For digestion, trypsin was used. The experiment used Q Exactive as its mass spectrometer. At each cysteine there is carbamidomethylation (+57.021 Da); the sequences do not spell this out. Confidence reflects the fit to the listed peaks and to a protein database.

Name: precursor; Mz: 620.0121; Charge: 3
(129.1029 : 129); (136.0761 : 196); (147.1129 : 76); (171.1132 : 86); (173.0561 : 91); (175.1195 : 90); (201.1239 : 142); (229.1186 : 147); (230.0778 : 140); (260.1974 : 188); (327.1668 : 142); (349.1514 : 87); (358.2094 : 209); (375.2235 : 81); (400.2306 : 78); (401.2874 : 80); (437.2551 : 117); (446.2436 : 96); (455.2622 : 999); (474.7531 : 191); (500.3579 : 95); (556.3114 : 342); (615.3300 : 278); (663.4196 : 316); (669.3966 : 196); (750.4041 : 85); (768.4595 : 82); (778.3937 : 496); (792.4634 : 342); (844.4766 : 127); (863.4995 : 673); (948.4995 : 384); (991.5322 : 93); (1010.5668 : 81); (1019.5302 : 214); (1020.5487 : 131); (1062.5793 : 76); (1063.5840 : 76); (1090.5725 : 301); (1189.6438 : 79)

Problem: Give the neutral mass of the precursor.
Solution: Computed: 1857.014 Da. Method: (m/z − 1.00728) × 3.

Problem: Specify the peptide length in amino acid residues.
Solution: Its length is 18 residues.

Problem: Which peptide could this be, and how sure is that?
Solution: RLDMVYLGAAVLTPPGGK
Confidence: 99%
Other contenders: none in contention

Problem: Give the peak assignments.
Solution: {"129.1029": "y1-H2O", "136.0761": "Imm-Y", "147.1129": "y1", "171.1132": "int LG", "201.1239": "int LD-CO", "229.1186": "int LD", "358.2094": "y4", "446.2436": "b7 2+", "455.2622": "y5", "474.7531": "b8 2+", "556.3114": "y6", "615.3300": "b5", "669.3966": "y7", "750.4041": "a6", "768.4595": "y8", "778.3937": "b6", "948.4995": "b8", "1019.5302": "b9", "1062.5793": "a10", "1063.5840": "a10 13C", "1090.5725": "b10", "1189.6438": "b11"}

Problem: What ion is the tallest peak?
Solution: Ion: y5. m/z: 455.2622. Corresponds to the last 5 residues (PPGGK), charge 1+.

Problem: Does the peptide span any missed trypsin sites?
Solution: Yes; the enzyme missed 1, after R1.

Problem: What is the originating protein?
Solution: Uncharacterized protein (MDCFG202_LOCUS232159, A0A8H3PS59, Gibberella zeae), residues 139 to 156 (not unique: other genes encoding it, 1).